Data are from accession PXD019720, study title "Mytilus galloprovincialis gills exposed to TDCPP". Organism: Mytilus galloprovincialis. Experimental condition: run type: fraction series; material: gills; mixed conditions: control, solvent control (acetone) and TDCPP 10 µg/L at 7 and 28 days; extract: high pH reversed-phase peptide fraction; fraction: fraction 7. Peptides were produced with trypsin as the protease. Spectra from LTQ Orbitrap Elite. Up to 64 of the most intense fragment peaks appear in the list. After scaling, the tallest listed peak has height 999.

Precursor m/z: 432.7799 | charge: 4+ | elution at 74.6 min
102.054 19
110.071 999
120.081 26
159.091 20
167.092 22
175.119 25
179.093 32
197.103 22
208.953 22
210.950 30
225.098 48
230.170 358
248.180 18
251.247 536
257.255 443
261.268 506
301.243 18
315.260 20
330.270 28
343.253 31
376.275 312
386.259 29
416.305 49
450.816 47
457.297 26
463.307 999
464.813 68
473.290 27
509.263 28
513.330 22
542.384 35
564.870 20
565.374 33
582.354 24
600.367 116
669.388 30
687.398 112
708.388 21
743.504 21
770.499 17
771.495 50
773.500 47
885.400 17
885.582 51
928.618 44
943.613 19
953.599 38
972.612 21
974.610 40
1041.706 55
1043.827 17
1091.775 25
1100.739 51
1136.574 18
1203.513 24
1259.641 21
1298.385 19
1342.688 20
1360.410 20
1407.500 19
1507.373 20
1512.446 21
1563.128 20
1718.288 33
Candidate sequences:
- (+229.16)-LK(+229.16)VELSHSK(+229.16), 99%
Calculated monoisotopic mass: 1727.0914 Da
Backbone bonds with an ion: 6 of 8
Source protein: RNA-binding protein 4 (MGAL_10B054948, A0A8B6F942)
Position in protein: 77-85
Order taken from the database: K2-E4
Explained peaks: 110.071 imm(H), 463.307 y2, 230.170 whole tag, 376.275 y1, 600.367 y3, 687.398 y4, 464.813 b4²⁺, 1041.706 b5, 225.098 int. SH, 928.618 b4, 343.253 b1, 669.388 y4-H2O, 582.354 y3-H2O, 197.103 int. SH-CO, 564.870 b6²⁺, 315.260 a1, 102.054 imm(E)